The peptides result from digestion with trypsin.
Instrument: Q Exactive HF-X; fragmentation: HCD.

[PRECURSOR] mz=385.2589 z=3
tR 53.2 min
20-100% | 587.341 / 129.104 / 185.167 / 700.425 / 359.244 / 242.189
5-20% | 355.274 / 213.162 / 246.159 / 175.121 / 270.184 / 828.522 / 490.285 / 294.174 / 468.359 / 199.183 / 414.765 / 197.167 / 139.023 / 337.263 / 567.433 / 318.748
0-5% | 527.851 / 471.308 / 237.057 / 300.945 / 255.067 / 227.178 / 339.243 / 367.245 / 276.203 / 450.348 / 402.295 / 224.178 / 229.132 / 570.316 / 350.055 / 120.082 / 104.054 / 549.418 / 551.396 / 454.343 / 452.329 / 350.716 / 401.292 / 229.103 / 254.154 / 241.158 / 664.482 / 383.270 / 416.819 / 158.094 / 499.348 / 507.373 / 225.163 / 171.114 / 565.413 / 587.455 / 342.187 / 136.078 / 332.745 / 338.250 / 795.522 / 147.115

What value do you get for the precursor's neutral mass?
Applying (m/z − 1.00728) × 3 yields 1152.755 Da.

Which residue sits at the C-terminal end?
Residue: arginine (R).

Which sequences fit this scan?
* VLLKLPMIAR: 99%

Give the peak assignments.
y5 at 587.34 | a2 at 185.17 | y6 at 700.43 | y3 at 359.24 | int(LK) at 242.19 | int(LLK) at 355.27 | b2 at 213.16 | y2 at 246.16 | y1 at 175.12 | y7 at 828.52 | y4 at 490.29 | y5²⁺ at 294.17 | int(LLKL) at 468.36 | int(LL-CO) at 199.18 | y7²⁺ at 414.77 | b5 at 567.43 | y9²⁺ at 527.85 | y8²⁺ at 471.31 | int(LL) at 227.18 | int(KLP) at 339.24 | y2-NH3 at 229.13 | y5-NH3 at 570.32 | immonium M at 104.05 | b5-H2O at 549.42 | b4 at 454.34 | int(LKLP) at 452.33 | y6²⁺ at 350.72 | int(PM) at 229.10 | b6 at 664.48 | y1-NH3 at 158.09 | int(LPM) at 342.19 | b6²⁺ at 332.75 | b7 at 795.52

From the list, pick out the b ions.
b2, b4, b5, b6 and b7.

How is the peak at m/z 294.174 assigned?
The ion observed at m/z 294.174 is y5²⁺. It represents the last 5 residues (PMIAR), charge 2+.

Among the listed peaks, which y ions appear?
y1, y2, y3, y4, y5, y6, y7, y8 and y9.

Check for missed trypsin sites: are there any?
1, after K4.